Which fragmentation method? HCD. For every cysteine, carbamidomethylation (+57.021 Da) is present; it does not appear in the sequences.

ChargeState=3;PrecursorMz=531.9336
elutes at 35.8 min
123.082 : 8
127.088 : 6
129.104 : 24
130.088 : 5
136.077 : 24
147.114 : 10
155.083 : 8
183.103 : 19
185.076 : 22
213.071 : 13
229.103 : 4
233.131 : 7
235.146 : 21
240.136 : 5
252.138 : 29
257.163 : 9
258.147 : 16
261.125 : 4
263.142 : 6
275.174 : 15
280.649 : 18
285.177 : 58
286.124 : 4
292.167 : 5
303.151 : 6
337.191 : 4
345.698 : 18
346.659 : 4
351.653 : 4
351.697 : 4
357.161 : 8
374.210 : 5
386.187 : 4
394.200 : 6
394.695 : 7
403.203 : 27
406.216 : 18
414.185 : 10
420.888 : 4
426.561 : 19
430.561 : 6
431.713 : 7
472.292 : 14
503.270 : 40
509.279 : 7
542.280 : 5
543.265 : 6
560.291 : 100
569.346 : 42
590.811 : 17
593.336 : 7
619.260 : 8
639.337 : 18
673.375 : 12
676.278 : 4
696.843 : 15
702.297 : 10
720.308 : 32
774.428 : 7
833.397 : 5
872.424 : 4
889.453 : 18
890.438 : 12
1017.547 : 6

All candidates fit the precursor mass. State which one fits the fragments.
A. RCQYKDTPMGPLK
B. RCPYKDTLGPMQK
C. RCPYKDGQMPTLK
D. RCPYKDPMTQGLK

Option B. Tally of matched b and y ions: 2 for A, 15 for B, 8 for C and 8 for D.

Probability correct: 90%
Fragment ions:
- 147.114: y(1) +K
- 275.174: y(2) +Q
- 406.216: y(3) +M
- 503.270: y(4) +P
- 252.138: y(4)++
- 560.291: y(5) +G
- 280.649: y(5)++
- 673.375: y(6) +L
- 337.191: y(6)++
- 774.428: y(7) +T
- 889.453: y(8) +D
- 1017.547: y(9) +K
- 509.279: y(9)++
- 590.811: y(10)++ +Y
- 639.337: y(11)++ +P
- 426.561: y(11)+++
- 129.104: y(1)-H2O
- 130.088: y(1)-NH3
- 257.163: y(2)-H2O
- 258.147: y(2)-NH3
- 543.265: y(5)-NH3
- 872.424: y(8)-NH3
- 127.088: GP-CO internal
- 155.083: GP internal
- 229.103: PM internal
- 233.131: PY-CO internal
- 261.125: PY internal
- 286.124: GPM internal
- 292.167: YK internal
- 357.161: PMQ internal
- 414.185: GPMQ internal
- 136.077: imm. Y